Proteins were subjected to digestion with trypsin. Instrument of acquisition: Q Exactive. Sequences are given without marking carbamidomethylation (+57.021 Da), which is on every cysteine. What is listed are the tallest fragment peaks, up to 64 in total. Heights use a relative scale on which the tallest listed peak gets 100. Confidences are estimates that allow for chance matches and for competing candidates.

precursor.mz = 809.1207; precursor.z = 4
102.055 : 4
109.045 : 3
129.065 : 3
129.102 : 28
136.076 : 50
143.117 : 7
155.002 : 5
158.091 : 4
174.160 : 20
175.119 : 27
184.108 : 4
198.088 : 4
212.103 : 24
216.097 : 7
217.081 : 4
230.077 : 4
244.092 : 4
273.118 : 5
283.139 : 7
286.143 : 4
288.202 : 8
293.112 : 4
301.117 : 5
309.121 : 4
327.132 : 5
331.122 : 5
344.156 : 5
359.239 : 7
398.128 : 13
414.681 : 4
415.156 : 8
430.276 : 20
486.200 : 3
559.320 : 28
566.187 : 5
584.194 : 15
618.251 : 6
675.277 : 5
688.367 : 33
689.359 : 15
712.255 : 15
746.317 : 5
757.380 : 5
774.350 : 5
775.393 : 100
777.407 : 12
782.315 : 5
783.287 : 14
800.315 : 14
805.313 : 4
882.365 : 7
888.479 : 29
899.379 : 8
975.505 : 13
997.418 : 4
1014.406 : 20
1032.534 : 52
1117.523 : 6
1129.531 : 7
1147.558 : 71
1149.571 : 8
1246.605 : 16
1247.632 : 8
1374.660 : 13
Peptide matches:
1. GGDNAGEGAAVDPNAGYGANTGAVDGSLSEEAALR [99%]
Modified residues: none
Molecular formula: C131H205N41O55
Matched intensity: 75%
Cleavages seen: 16 of 34
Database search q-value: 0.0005
Matched peaks:
775.393 → y7
1147.558 → y11
1032.534 → y10
136.076 → imm. Y
688.367 → y6
888.479 → y8
559.320 → y5
175.119 → y1
212.103 → PN internal
1014.406 → b12
430.276 → y4
584.194 → b7-NH3
712.255 → b9-NH3
800.315 → b10
783.287 → b10-NH3
398.128 → b5-NH3
975.505 → y9
288.202 → y2
415.156 → b5
899.379 → b11
882.365 → b11-NH3
283.139 → PNA internal
216.097 → NT internal
359.239 → y3
757.380 → y7-H2O
327.132 → DPN internal
344.156 → GANT internal
273.118 → NTG internal
217.081 → SE internal
244.092 → GEG internal
230.077 → b3
198.088 → NT-H2O internal
158.091 → y1-NH3
184.108 → PN-CO internal
102.055 → imm. E
129.065 → AG internal